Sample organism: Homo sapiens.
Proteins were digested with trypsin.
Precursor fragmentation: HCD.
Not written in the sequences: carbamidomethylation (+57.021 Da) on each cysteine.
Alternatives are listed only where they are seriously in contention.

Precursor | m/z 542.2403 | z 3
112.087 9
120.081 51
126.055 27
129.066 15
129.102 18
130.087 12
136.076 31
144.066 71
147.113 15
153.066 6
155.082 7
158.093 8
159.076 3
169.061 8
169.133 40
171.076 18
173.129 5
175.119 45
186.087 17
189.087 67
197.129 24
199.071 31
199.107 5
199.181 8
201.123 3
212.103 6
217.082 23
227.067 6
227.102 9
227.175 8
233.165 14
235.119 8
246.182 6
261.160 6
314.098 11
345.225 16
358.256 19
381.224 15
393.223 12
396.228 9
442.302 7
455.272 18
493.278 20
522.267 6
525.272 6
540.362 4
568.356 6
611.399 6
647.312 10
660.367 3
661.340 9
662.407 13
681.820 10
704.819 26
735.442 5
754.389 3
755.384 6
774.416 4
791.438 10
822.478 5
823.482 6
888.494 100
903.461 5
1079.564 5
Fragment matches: immonium R-NH3 at 112.087 | immonium F at 120.081 | y(1)-NH3 at 158.093 | y(1) at 175.119 | a(2) at 189.087 | b(2)-H2O at 199.071 | b(2) at 217.082 | b(3)-H2O at 314.098 | y(3) at 393.223 | y(6)(2+) at 396.228 | y(4) at 522.267 | y(8)(2+) at 525.272 | y(10)(2+) at 647.312 | y(5)-NH3 at 661.340 | y(11)(2+) at 704.819 | y(7)-NH3 at 903.461
Likeliest peptide: DTDN(deam)EEEIREAFR
Conf.: firm, 99%
Modifications: deamidation on N4
Elemental formula: C66H101N19O29
Calculated monoisotopic mass: 1623.7013 Da
Error: -1.3 ppm
Cleavages seen: 7 of 12
Species: Homo sapiens
Neutral mass: 1623.699 Da
Order not fixed by the main ion series: D1-T2, N4-E5, I8-R9, A11-F12